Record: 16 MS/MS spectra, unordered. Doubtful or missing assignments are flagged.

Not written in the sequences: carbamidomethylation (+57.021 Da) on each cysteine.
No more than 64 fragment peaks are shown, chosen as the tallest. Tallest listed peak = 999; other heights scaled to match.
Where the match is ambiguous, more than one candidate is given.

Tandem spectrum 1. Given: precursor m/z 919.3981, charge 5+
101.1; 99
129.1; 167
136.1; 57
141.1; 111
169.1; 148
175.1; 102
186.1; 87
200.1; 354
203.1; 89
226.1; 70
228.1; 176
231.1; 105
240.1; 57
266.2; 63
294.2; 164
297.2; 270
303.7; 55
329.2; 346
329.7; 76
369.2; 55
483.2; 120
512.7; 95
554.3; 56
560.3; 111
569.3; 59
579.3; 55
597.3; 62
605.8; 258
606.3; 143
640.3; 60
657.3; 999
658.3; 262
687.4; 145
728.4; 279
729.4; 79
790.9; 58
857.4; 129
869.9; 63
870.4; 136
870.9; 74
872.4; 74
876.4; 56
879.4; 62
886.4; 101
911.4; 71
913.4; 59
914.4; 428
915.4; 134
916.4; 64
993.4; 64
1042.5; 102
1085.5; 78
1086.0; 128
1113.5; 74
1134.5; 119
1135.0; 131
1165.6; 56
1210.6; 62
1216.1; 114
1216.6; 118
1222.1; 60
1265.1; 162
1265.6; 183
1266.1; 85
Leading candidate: not identified

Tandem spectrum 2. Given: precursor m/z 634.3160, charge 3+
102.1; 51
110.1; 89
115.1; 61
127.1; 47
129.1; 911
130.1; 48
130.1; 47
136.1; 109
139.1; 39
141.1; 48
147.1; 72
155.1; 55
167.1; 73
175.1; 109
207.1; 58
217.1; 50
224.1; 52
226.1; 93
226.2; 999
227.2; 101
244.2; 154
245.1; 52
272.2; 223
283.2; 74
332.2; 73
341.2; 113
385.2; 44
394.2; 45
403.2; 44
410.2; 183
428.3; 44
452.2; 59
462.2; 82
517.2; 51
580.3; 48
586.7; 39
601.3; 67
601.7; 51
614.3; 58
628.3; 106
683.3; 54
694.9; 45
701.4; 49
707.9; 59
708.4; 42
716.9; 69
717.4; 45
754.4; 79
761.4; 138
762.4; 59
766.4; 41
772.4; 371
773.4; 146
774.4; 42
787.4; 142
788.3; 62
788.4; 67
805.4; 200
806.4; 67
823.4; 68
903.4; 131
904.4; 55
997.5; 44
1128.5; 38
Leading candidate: no peptide assigned

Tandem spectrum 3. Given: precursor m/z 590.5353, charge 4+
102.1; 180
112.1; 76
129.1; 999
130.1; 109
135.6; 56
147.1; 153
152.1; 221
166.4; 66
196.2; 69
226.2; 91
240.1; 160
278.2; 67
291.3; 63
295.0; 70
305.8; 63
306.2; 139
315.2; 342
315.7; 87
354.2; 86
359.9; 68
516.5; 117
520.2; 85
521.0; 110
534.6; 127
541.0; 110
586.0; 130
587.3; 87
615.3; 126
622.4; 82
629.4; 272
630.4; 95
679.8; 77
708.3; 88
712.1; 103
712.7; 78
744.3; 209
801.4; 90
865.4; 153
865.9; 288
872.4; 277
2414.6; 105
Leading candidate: unassigned

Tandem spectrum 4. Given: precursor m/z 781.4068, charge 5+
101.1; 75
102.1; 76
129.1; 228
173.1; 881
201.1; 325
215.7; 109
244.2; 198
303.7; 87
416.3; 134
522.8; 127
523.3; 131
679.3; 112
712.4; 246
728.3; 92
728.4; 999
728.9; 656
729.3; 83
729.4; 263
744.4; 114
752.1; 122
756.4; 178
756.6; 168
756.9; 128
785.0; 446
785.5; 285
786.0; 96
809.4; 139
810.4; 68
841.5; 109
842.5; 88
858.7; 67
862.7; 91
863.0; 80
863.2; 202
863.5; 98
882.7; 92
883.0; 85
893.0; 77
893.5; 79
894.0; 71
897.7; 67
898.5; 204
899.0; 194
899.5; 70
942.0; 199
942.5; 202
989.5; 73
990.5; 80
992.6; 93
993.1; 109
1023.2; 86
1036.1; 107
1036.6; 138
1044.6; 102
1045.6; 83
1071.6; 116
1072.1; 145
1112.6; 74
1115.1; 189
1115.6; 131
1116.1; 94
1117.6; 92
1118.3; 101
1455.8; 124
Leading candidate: unidentified

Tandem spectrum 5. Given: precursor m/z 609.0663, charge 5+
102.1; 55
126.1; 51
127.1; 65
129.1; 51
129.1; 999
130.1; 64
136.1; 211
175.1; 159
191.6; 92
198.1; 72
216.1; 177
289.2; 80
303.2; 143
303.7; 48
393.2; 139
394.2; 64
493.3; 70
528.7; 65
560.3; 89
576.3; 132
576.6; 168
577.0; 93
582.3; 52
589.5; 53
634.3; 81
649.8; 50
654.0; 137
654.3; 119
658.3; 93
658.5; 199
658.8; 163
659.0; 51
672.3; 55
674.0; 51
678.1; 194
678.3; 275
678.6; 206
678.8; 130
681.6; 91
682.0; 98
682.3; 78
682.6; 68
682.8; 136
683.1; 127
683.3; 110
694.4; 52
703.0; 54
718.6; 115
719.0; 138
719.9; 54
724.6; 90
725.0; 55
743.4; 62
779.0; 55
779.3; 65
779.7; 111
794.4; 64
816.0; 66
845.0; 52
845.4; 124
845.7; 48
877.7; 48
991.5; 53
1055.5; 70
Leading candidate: no peptide assigned

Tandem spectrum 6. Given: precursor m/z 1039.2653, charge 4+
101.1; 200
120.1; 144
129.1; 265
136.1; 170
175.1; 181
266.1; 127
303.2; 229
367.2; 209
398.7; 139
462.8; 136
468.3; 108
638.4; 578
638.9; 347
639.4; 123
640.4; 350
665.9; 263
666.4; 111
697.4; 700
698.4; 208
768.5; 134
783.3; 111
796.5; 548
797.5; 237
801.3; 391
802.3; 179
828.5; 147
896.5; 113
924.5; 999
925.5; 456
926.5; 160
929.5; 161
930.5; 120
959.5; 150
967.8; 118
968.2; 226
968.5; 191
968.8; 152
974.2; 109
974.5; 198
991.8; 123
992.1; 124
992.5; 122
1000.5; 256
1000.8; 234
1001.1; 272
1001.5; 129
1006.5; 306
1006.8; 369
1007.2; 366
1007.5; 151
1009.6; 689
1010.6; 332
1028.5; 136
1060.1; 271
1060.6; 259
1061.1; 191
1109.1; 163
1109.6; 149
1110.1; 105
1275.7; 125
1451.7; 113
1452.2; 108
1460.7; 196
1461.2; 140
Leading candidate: unassigned

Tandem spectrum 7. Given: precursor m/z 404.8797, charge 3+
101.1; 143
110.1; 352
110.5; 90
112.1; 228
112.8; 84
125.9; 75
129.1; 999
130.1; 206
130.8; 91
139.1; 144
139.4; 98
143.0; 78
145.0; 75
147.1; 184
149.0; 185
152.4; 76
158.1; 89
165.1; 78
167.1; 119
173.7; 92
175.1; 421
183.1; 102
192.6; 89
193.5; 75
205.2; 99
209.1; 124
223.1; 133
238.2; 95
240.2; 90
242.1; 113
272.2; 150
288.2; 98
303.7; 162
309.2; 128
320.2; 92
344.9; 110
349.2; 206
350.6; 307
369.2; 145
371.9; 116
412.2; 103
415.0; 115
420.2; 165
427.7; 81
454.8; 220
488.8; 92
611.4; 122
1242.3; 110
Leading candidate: KLQSMLGS[+79.9663]LR (unlikely); else HIGS[+79.9663]LHSILR (unlikely); else VSTS[+79.9663]PKITTAK (unlikely)
Fragment matches (best match): 101.1 -> a1 | 145.0 -> y2^2+ | 158.1 -> y1-17 | 175.1 -> y1 | 242.1 -> b2 | 288.2 -> y2

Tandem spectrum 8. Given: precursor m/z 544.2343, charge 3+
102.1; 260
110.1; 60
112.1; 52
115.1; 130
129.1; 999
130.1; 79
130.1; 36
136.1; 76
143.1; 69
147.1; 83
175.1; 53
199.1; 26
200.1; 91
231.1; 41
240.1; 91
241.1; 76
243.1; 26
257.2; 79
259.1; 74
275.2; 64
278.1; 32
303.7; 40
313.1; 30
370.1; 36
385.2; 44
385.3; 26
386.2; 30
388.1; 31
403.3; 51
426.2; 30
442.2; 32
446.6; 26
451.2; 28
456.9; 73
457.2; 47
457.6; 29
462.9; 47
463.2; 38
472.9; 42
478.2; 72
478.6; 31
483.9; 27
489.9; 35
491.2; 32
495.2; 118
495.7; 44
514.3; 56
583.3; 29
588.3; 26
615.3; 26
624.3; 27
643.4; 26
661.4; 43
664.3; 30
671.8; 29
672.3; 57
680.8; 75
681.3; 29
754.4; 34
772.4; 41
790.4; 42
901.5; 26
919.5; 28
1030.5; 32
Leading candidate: no reliable match

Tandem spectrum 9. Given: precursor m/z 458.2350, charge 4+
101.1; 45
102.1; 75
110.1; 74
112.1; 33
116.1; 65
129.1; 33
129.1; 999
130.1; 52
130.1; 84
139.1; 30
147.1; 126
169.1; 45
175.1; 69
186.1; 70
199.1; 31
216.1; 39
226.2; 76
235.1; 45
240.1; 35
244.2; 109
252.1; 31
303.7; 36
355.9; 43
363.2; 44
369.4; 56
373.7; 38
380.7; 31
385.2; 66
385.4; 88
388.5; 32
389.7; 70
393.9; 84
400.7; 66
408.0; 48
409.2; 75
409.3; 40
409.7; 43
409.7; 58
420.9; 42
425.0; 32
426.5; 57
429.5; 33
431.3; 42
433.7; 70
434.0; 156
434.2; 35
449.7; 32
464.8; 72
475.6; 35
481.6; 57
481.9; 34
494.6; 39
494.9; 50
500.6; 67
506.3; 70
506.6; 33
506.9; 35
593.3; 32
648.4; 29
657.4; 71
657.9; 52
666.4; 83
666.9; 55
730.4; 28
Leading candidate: no peptide assigned

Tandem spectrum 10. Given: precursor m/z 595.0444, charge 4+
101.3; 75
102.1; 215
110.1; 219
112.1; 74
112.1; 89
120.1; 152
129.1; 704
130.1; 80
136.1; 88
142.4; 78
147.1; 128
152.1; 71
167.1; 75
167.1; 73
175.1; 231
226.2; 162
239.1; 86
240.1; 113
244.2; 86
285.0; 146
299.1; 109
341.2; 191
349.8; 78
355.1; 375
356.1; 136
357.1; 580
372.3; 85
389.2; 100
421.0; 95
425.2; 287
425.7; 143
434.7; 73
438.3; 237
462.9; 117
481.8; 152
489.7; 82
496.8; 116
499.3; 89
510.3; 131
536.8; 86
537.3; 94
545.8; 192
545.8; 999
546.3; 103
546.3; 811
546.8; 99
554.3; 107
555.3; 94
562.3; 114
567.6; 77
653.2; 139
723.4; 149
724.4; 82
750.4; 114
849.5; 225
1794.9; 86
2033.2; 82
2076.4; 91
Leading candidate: none found

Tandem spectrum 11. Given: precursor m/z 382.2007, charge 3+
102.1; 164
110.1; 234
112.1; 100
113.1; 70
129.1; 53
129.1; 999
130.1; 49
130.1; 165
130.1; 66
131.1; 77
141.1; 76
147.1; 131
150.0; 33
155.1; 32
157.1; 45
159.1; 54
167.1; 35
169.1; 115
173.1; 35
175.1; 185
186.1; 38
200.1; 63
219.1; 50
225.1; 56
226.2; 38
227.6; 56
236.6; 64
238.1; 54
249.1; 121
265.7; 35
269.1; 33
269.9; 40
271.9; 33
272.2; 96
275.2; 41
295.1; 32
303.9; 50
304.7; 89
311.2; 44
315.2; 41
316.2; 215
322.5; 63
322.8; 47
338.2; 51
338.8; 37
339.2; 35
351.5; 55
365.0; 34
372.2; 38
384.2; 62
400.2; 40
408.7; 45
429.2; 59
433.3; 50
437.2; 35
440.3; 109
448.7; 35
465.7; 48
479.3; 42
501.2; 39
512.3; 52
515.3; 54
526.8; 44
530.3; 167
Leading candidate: unassigned

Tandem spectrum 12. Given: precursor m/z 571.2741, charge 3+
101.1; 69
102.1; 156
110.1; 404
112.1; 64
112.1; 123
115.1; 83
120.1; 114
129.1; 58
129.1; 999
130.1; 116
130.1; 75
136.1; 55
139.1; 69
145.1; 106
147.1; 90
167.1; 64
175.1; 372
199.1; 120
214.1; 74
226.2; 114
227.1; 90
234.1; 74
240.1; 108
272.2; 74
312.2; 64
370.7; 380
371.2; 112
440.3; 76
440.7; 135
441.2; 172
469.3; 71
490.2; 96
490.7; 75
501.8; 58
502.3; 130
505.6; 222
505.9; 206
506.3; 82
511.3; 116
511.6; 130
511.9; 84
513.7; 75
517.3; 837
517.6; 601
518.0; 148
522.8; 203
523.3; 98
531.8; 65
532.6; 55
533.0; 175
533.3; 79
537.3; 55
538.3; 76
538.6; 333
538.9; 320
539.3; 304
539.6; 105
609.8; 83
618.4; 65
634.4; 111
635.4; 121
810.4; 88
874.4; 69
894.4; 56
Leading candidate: unknown

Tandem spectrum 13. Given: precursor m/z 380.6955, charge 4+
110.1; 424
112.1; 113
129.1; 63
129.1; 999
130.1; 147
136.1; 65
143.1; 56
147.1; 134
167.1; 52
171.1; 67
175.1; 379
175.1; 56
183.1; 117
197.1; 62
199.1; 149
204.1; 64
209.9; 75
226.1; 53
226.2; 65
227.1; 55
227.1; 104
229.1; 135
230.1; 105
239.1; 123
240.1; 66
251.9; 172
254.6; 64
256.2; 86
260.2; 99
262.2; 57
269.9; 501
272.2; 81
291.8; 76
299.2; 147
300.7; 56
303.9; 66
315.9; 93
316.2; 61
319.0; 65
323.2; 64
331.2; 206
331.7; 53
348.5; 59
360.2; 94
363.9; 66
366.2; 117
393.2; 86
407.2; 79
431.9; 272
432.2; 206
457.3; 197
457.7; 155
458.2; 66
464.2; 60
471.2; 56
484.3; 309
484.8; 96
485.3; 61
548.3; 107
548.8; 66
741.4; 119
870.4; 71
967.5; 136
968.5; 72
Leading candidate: KPTKPESQS[+79.9663]PGKR (likely); else KPTKPES[+79.9663]QSPGKR (unlikely)
Localization is not certain.
Fragment matches (best match): 175.1 -> y1 | 226.2 -> b2 | 229.1 -> y4^2+ | 299.2 -> a3 | 360.2 -> y3 | 432.2 -> y11^3+ or y12-98^3+ | 457.3 -> y4 | 484.8 -> y8^2+ | 548.3 -> y10-98^2+ | 741.4 -> y7-98 | 870.4 -> y8-98 | 967.5 -> y9-98

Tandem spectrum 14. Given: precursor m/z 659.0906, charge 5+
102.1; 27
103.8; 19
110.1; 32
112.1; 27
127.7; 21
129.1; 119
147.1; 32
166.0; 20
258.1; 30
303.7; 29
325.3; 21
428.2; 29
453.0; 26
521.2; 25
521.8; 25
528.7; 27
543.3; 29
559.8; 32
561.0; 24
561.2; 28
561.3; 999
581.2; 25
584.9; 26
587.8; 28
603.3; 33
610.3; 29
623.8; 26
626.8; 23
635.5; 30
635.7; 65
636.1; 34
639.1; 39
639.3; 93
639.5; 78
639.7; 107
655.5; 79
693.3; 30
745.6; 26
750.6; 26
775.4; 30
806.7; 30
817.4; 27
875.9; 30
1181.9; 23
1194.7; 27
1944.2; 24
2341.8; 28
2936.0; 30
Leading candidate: no reliable match

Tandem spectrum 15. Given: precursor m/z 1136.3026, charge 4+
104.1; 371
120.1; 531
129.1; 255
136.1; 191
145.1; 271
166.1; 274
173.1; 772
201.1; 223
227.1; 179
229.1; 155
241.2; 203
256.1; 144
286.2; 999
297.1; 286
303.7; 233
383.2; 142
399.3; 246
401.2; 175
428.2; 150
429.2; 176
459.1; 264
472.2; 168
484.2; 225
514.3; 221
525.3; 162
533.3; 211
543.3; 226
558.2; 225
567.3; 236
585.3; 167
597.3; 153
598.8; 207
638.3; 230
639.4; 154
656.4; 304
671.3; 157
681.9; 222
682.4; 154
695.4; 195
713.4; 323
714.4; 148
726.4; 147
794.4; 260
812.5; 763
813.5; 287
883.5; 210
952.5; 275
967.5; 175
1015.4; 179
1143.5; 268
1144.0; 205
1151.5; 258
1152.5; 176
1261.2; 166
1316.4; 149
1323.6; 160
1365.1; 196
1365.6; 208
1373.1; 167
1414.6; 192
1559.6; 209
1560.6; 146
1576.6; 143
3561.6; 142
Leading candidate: unassigned

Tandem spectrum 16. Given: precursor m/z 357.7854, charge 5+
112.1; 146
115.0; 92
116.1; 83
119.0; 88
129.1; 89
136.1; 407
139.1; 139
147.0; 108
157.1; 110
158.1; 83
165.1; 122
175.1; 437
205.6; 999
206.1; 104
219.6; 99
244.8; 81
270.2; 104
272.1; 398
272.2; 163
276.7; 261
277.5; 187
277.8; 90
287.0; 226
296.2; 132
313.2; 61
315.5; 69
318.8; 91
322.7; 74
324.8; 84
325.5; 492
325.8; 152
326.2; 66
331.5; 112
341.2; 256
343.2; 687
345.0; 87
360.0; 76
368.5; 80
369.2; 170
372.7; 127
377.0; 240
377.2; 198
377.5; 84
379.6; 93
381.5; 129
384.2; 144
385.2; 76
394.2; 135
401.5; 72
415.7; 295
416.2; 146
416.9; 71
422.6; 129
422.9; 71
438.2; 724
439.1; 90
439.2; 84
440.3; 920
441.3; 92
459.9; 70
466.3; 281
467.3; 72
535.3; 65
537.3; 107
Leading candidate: no peptide assigned

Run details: Organism(s): Homo sapiens. Acquired on Q Exactive HF. MS2 resolution: low (0.5 m/z tolerance).